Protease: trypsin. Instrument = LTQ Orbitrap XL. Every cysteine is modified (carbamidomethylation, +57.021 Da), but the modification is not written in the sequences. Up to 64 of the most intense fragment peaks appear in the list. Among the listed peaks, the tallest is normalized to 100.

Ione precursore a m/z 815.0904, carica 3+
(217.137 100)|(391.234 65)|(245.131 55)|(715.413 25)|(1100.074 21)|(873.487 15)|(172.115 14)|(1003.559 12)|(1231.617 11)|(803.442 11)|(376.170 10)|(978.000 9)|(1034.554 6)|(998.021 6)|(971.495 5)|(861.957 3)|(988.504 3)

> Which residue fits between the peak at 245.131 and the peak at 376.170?
Gap 131.039: methionine (M), residue mass 131.040.

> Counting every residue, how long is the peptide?
It contains 21 residues.

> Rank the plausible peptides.
#1 MIMLTMHLIKNEDGTPQVPFK (very strong, 99%)

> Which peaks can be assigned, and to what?
a2	217.137
b2	245.131
b3	376.170
y3	391.234
y6	715.413
y15 2+	861.957
y8	873.487
b8	971.495
y17 2+	978.000
y9	988.504
y18 2+	1034.554
y19 2+	1100.074
y11	1231.617

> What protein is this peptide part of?
Valine--tRNA ligase (valS, Q88P76), residues 516 to 536.

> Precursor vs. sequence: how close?
Taking 815.0897 as the calculated m/z, the error equals +0.8 ppm.